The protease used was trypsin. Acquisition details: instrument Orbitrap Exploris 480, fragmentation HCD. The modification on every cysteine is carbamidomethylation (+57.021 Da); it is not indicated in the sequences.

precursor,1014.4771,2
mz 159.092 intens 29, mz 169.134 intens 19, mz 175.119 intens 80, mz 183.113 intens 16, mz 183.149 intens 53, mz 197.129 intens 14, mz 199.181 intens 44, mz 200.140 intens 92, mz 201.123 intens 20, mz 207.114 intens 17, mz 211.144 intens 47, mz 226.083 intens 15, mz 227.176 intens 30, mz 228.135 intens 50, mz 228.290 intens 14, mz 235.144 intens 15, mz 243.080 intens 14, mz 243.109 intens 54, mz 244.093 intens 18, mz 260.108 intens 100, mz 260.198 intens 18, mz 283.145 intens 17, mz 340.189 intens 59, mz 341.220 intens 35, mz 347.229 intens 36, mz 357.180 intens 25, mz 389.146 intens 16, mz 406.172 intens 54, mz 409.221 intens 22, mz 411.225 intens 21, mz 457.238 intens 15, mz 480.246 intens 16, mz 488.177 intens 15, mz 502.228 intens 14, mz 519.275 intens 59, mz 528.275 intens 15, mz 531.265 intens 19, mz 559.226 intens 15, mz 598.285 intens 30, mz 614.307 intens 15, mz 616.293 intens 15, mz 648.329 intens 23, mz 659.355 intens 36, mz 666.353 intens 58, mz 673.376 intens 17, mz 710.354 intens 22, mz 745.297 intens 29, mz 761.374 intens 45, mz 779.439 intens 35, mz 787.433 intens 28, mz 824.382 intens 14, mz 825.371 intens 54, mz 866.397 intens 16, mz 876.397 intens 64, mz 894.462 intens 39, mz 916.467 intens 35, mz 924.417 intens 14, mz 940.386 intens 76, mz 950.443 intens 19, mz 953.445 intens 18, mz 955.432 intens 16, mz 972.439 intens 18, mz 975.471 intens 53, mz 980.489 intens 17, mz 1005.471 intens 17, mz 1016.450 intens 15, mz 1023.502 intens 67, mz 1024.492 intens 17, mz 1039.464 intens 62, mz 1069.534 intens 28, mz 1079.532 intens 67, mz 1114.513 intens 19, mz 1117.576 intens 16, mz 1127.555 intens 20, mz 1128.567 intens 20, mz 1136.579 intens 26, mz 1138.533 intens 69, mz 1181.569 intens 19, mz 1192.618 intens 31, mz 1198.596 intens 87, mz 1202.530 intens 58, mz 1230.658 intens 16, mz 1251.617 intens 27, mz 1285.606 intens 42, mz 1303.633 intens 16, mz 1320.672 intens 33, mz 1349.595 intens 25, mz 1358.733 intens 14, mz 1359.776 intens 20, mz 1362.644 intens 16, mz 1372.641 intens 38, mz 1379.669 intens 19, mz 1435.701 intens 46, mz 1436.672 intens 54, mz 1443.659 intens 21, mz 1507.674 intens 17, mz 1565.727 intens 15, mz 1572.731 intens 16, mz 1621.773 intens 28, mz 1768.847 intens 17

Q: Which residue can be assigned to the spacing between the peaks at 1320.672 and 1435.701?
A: Peak-to-peak difference 115.029; matches aspartate (D), residue mass 115.027.

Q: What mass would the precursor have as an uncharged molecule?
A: Neutral mass = 2 × (m/z − 1.00728) = 2026.940 Da.

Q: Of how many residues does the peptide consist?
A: 15 amino acid residues.

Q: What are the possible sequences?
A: MQFWDQLYENHTFLR, 99%

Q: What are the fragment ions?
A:
159.092 → immonium W
175.119 → y1
243.080 → b2-NH3
260.108 → b2
357.180 → int. DQL
531.265 → y8-H2O(2+)
673.376 → y5
916.467 → y7
1005.471 → p-H2O(2+)
1079.532 → y8
1192.618 → y9
1303.633 → y10-NH3
1320.672 → y10
1435.701 → y11
1621.773 → y12
1768.847 → y13